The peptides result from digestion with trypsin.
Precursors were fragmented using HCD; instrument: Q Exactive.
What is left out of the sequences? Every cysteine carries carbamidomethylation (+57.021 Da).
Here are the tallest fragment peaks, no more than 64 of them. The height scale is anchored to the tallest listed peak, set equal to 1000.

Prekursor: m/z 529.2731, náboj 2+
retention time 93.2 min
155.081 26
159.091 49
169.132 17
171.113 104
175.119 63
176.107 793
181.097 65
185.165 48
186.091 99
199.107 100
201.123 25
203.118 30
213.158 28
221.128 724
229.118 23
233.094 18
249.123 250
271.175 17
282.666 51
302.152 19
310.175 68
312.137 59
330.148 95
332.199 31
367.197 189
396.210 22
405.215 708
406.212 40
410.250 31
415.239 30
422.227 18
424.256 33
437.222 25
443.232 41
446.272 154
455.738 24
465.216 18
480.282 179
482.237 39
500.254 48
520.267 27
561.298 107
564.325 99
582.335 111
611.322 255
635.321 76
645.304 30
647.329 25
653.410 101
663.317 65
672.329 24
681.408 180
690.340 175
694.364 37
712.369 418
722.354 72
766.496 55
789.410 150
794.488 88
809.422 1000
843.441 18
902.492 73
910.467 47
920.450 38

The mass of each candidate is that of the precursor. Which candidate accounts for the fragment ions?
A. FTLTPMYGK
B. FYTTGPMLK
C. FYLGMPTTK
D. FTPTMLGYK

D = FTPTMLGYK.

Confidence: 0.99
Peak annotations:
171.113: LG internal
181.097: TP-H2O internal
199.107: TP internal
221.128: a2
233.094: TM internal
249.123: b2
302.152: MLG internal
310.175: y2
312.137: PTM-H2O internal
330.148: PTM internal
367.197: y3
396.210: y7-H2O(2+)
405.215: y7(2+)
443.232: PTML internal
455.738: y8(2+)
465.216: MLGY internal
480.282: y4
500.254: PTMLG internal
520.267: precursor-H2O(2+)
611.322: y5
663.317: PTMLGY internal
694.364: y6-H2O
712.369: y6
809.422: y7
910.467: y8